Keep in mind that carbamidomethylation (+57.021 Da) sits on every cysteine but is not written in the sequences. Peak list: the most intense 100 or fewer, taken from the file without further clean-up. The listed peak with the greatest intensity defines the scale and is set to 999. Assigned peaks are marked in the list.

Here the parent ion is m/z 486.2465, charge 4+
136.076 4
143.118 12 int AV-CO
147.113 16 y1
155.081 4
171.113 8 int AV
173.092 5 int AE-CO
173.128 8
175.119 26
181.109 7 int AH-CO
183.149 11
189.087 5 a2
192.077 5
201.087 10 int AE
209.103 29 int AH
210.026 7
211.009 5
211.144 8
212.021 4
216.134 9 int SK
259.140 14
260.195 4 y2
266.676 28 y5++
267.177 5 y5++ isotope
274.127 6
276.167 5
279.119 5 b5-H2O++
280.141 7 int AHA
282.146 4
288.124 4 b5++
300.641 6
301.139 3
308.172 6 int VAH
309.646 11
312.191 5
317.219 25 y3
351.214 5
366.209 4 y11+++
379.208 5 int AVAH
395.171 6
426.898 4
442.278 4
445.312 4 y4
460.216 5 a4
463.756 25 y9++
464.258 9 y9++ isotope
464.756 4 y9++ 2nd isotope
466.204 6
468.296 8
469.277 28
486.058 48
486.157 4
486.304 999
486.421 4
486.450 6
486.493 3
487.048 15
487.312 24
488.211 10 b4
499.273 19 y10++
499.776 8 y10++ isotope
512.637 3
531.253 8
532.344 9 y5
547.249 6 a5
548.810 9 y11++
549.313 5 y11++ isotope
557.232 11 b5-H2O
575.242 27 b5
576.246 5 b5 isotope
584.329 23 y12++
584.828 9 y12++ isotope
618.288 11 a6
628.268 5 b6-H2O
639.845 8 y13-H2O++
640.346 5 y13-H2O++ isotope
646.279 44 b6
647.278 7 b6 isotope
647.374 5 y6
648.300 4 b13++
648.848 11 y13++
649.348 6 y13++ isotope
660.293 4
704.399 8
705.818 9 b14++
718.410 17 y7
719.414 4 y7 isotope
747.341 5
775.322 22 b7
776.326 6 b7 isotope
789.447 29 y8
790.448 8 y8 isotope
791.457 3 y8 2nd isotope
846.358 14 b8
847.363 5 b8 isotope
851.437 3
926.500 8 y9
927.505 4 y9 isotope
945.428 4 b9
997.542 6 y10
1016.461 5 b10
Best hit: DTRDSAEAVAHAADSKGLK, 0.99
Mods: none; Mass error: +0.9 ppm; Explained intensity: 32%; Bond coverage: 15 of 18; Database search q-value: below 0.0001; Neutral mass: 1940.957 Da

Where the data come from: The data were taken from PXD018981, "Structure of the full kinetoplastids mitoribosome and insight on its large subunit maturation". The study's record names Leishmania tarentolae and Trypanosoma cruzi cruzi. The digesting enzyme was trypsin. The instrument was Q Exactive, and the fragmentation method was HCD.